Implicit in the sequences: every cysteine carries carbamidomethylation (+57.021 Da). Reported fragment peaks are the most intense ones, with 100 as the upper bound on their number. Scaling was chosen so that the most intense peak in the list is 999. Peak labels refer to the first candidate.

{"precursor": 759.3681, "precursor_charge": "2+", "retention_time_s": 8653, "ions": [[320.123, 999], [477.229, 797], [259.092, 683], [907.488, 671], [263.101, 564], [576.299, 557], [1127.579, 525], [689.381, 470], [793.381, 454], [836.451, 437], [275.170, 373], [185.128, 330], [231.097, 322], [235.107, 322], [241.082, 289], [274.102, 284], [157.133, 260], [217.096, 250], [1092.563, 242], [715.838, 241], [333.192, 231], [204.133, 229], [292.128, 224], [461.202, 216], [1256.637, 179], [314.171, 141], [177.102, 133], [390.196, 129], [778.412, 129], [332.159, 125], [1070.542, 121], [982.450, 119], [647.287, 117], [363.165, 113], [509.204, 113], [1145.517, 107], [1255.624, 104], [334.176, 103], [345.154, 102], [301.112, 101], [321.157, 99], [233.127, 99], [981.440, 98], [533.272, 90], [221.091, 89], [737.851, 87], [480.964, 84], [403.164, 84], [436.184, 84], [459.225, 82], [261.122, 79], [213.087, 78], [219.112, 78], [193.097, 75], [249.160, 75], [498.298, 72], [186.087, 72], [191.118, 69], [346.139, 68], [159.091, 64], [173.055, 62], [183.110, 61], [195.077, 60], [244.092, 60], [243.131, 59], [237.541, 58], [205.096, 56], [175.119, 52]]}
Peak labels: 320.123 b3, 477.229 y5, 907.488 y9, 263.101 b2, 576.299 y6, 1127.579 y11, 689.381 y7, 836.451 y8, 275.170 y3, 235.107 a2, 274.102 int. SDA, 204.133 y2, 292.128 a3, 390.196 y4, 1070.542 y10, 363.165 int. AGYA, 1255.624 y13, 301.112 int. DGAG, 221.091 int. GY, 459.225 y5-18, 219.112 int. AF, 193.097 int. GY-28, 186.087 int. GAG, 191.118 int. AF-28, 173.055 int. DG, 244.092 int. DGA
Candidates, best first:
1) FDGAGYAFLVSDAGK (99%)
Modifications: none
Error: +1.2 ppm
From protein: Methyl-accepting chemotaxis protein PctC (pctC, Q9HW93)
Position in protein: 191-205
Measured neutral mass: 1516.722 Da
Stretches of unproven order: F1-D2, G14-K15

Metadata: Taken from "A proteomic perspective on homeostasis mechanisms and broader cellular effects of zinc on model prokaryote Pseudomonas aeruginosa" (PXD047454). Species sampled: Pseudomonas aeruginosa PAO1. The sample: material: cells; medium: M9 minimal medium; time: 16 h (mid-log phase). Enzyme used for proteolysis: trypsin. Measured on Q Exactive.